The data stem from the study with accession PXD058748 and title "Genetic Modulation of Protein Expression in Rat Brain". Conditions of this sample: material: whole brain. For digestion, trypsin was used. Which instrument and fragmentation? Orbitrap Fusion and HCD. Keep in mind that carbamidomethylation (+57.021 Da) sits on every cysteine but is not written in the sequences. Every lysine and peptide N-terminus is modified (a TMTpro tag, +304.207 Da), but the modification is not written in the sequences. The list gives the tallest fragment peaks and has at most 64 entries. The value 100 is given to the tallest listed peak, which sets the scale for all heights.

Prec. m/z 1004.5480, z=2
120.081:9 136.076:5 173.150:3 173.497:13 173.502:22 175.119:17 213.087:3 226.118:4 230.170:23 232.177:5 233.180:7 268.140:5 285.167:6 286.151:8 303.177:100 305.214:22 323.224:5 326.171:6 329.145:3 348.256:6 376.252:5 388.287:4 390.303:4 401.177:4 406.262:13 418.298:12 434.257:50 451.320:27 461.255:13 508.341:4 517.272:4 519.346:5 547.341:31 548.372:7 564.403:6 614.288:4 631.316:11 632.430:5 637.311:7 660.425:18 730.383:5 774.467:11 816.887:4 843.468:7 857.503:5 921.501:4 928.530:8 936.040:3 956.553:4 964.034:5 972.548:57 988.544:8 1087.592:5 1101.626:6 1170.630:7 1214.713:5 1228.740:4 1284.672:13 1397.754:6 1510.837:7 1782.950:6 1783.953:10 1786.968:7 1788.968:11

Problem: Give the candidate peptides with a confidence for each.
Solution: ELINM(ox)MLLVNVDQR
ID confidence: very high, 99%
Alternatives: -

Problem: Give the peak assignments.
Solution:
175.119	y1
285.167	y2-H2O
286.151	y2-NH3
303.177	y2
305.214	whole tag
329.145	NVD internal
401.177	y3-NH3
406.262	a1
434.257	b1
517.272	y4
519.346	a2
547.341	b2
614.288	y5-NH3
631.316	y5
632.430	a3
660.425	b3
730.383	y6
774.467	b4
843.468	y7
857.503	b5-CH4SO
921.501	b5
956.553	y8
972.548	prec-CH4SO++
988.544	b6-CH4SO
1087.592	y9
1101.626	b7-CH4SO
1170.630	y10-CH4SO
1214.713	b8-CH4SO
1284.672	y11-CH4SO
1397.754	y12-CH4SO
1510.837	y13-CH4SO

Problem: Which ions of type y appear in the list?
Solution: y1, y2, y4, y5, y6, y7, y8 and y9.

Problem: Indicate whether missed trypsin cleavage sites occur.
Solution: No.

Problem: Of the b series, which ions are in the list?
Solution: b1, b2, b3, b4 and b5.